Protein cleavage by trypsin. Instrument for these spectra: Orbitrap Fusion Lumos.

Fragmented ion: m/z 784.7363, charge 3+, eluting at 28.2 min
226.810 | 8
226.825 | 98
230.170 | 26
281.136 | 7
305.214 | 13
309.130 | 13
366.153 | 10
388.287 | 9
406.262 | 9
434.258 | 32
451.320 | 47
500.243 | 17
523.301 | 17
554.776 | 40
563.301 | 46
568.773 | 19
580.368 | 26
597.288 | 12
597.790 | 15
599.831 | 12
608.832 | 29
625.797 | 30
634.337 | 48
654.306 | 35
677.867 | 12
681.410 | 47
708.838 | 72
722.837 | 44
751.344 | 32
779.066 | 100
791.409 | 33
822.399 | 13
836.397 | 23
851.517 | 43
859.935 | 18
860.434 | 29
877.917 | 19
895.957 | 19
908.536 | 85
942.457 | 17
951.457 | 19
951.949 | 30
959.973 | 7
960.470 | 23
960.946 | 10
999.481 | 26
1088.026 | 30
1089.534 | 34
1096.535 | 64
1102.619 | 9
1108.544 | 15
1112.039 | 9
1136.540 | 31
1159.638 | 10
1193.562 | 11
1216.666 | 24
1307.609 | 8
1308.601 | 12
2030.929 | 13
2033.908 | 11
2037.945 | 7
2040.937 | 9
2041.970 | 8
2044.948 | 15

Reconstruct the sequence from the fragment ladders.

Precursor m/z = 784.7363, charge = 3+, neutral mass = 2351.187 Da.

y-ion series, C-terminus onward, starting at 19.018 (water plus a proton):
y1 451.320: +432.302 = K(+304.21)
y2 580.368: +129.048 = E
y3 681.410: +101.042 = T
y5 851.517: +170.107 = a gap that may be A + V, or G + L/I (this step gives no order)
y6 908.536: +57.019 = G
y8 1102.619: +194.083 = a gap that may be G + H (this step gives no order)
y9 1159.638: +57.019 = G
y10 1216.666: +57.028 = G
The whole peptide (MH+) lies 1135.53 above the last y ion, matching residues not identified by this step

b-ion series, N-terminus onward, starting at 1.007 (a proton):
b1 434.258: +433.251 = E with the terminal +304.21
b2 563.301: +129.043 = E
b3 634.337: +71.036 = A
b ion 942.457: +308.120 = residues not identified by this step
b ion 999.481: +57.024 = G
b ion 1136.540: +137.059 = H
b ion 1193.562: +57.022 = G
b ion 1307.609: +114.047 = possibly N, or G + G

From b 1307.609, y 1102.619 and the neutral mass: 57.03 = G
From b 1307.609, y 908.536 and the neutral mass: 137.06 = H

So far the sequence reads [TMTpro]-EEA[gap 308.120]GHGGGHG[gap 170.107]TEK[TMTpro], with masses in place of the unread parts.

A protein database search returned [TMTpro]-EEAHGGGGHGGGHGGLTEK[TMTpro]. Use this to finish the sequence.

308.120 Da is HGGG, whose residues add up to 308.123.
170.107 Da is GL, whose residues add up to 170.106.
The peptide's calculated mass is 2351.186 Da.

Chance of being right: 0.99
Assigned peaks:
451.320 y1
580.368 y2
681.410 y3
851.517 y5
908.536 y6
523.301 y7++
1102.619 y8
1159.638 y9
1216.666 y10
608.832 y10++
791.409 y15++
859.935 y16++
959.973 y18++
434.258 b1
563.301 b2
634.337 b3
942.457 b7
999.481 b8
500.243 b8++
1136.540 b9
568.773 b9++
1193.562 b10
597.288 b10++
625.797 b11++
1307.609 b12
654.306 b12++
722.837 b13++
751.344 b14++
836.397 b16++
599.831 y10-H2O++
877.917 b17-H2O++
406.262 a1
1108.544 a9
779.066 parent-NH3+++
309.130 internal-HGGG
305.214 tag ion
597.790 b10++ isotope
860.434 y16++ isotope